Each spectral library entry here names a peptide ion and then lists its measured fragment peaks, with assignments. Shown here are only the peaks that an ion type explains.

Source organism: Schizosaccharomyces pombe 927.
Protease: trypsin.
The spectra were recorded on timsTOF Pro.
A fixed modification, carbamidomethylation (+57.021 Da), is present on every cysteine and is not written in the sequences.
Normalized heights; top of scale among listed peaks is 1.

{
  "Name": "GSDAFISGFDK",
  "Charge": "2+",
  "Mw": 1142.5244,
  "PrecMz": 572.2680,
  "m_z": [242.077,260.085,262.138,303.129,331.129,407.158,409.210,450.195,460.179,466.230,478.194,553.259,563.266,648.333,666.344,813.414,882.406,884.451,999.483],
  "ab": [0.13,0.04,0.18,0.03,0.03,0.09,0.05,0.04,0.09,0.20,0.05,0.64,0.03,0.02,1.00,0.84,0.03,0.37,0.28],
  "ion": ["b_3-H2O","b_3","y_2","a_4","b_4","int SGFD","y_3","a_5","b_5-H2O","y_4","b_5","y_5","p-H2O++","y_6-H2O","y_6","y_7","b_9","y_8","y_9"]
}
P(correct): 99%

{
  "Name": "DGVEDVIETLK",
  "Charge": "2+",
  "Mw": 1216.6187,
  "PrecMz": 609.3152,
  "m_z": [244.132,490.286,498.185,603.370,702.434,817.460,928.494,946.509],
  "ab": [0.11,0.40,0.21,0.22,0.20,1.00,0.14,1.00],
  "ion": ["a_3","y_4","b_5-H2O","y_5","y_6","y_7","y_8-H2O","y_8"]
}
P(correct): 99%

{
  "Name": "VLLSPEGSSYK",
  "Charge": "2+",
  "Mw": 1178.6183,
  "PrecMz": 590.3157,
  "m_z": [227.103,251.103,397.216,484.238,541.264,621.252,670.307,749.351,767.358,836.382,837.382,854.390,949.465,967.469,1080.556],
  "ab": [0.06,0.02,0.02,0.03,0.12,0.07,0.25,0.03,1.00,0.03,0.04,0.43,0.05,0.48,0.06],
  "ion": ["int PE","int SY","y_3","y_4","y_5","int PEGSSY","y_6","y_7-H2O","y_7","y_8-H2O","y_8-H2O 13C","y_8","y_9-H2O","y_9","y_10"]
}
P(correct): 99%

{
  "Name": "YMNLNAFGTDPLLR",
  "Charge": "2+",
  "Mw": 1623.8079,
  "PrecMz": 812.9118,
  "m_z": [267.117,295.110,401.283,409.149,498.338,619.251,696.404,771.433,918.501],
  "ab": [0.34,0.89,0.23,0.68,0.59,0.30,0.18,1.00,0.94],
  "ion": ["a_2","b_2","y_3","b_3","y_4","b_5-NH3","y_6-H2O","y_7","y_8"]
}
P(correct): 99%